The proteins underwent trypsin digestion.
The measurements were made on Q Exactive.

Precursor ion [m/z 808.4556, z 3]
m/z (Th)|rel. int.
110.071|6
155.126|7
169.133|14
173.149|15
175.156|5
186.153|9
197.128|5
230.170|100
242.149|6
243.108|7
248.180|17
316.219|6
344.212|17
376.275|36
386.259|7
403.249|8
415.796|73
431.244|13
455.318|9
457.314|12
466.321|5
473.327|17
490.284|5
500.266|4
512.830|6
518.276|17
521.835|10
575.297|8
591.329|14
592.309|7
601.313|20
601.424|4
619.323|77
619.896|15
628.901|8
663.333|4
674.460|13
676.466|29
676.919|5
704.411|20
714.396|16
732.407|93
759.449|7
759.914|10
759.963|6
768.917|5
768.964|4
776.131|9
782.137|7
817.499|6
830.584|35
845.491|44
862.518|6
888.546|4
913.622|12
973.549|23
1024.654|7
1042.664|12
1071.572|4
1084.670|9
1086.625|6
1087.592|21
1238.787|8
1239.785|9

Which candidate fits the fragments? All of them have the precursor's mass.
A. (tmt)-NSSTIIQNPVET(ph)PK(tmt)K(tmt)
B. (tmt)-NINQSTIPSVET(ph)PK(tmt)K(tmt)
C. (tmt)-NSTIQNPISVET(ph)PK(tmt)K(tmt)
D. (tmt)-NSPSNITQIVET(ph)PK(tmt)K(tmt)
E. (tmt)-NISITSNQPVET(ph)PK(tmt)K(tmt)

It is A, (tmt)-NSSTIIQNPVET(ph)PK(tmt)K(tmt). Matched b and y ions by option: 11 for A, 4 for B, 5 for C, 6 for D and 6 for E.

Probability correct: 0.99
Assigned peaks:
376.28: y1
830.58: y3
415.80: y3(2+)
344.21: b1
431.24: b2
518.28: b3
619.32: b4
732.41: b5
845.49: b6
973.55: b7
1087.59: b8
913.62: y4-H3PO4
457.31: y4-H3PO4(2+)
1042.66: y5-H3PO4
521.84: y5-H3PO4(2+)
1238.79: y7-H3PO4
619.90: y7-H3PO4(2+)
676.92: y8-H3PO4(2+)
500.27: b3-H2O
601.31: b4-H2O
714.40: b5-H2O
316.22: a1
403.25: a2
490.28: a3
591.33: a4
704.41: a5
817.50: a6
169.13: internal PV-CO
197.13: internal PV
242.15: internal IQ
243.11: internal QN
455.32: internal PK(tmt)
230.17: intact tag
1239.79: y7-H3PO4 isotope